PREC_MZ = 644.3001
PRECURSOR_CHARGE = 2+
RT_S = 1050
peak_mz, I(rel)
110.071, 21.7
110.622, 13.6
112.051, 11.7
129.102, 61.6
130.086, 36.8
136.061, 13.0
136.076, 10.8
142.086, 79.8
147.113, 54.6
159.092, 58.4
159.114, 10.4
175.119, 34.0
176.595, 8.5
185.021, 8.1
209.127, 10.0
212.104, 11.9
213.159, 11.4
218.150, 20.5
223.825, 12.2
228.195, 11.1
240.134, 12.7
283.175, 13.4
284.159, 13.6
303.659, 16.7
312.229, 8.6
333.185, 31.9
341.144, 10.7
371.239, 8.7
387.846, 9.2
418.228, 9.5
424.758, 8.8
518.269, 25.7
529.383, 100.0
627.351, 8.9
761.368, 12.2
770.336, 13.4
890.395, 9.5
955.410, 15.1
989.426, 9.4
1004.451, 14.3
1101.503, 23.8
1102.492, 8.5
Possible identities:
1) K[Carboxymethyl]PNEGADGQWK	75%
Fragment ions:
y1-H2O: 129.102
y1-NH3: 130.086
y1: 147.113
imm(W): 159.092
a1: 159.114
b2: 284.159
int. PNE: 341.144
y4: 518.269
y7: 761.368
b7: 770.336
y8: 890.395
b9: 955.410
y9: 1004.451
y10: 1101.503

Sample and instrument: Organisms in this study: Caenorhabditis elegans and Homo sapiens. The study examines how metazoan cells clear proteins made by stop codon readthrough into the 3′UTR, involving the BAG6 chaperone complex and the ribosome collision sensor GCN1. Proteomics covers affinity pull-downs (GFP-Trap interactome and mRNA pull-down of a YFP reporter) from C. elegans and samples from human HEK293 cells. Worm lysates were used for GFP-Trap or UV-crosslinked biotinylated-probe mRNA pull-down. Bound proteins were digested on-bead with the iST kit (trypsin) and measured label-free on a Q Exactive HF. Enzymatic digestion was performed using trypsin. Spectra were acquired by HCD fragmentation; the instrument was Q Exactive HF.